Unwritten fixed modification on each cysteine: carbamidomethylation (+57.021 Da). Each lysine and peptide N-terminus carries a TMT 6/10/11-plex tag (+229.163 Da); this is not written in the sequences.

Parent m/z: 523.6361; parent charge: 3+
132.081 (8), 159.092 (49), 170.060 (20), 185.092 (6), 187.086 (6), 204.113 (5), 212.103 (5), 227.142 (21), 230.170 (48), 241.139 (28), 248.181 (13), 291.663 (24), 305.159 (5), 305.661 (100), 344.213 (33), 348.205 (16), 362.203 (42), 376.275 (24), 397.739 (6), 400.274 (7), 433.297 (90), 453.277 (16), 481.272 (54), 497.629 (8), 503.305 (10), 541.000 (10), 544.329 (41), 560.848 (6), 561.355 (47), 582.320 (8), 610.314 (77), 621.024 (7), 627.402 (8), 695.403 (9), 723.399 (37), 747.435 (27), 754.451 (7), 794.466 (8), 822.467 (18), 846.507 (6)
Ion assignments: y1 +K 376.275, y2 +G 433.297, y3 +Q 561.355, y4 +W 747.435, y5 +V 846.507, b1 +N 344.213, b2 +H 481.272, b2 2+ 241.139, b3 +E 610.314, b3 2+ 305.661, b4 +L 723.399, b4 2+ 362.203, b5 +V 822.467, y3-NH3 544.329, a2 453.277, a3 582.320, a4 695.403, imm. W 159.092, intact tag 230.170
ID: NHELVWQGK
Match probability: 99%
Formula: C66[13C]8H115N17[15N]2O18
Monoisotopic mass: 1567.8877 Da
Explained intensity: 79%
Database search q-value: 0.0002
Organism: Homo sapiens
Residues the ladder does not order: none

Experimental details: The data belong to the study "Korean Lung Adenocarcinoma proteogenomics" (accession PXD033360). The sample was obtained from Homo sapiens. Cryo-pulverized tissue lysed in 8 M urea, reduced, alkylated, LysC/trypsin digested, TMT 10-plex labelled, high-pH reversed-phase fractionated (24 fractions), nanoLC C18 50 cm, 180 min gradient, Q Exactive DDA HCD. Sample conditions: material: lung tissue; clinical group: never-smoker lung adenocarcinoma without EGFR or ALK alteration; extract: tryptic peptides, high-pH reversed-phase fraction, global proteome; fraction: 24. Proteins were subjected to digestion with trypsin. The spectra come from Q Exactive, and fragmentation was by HCD.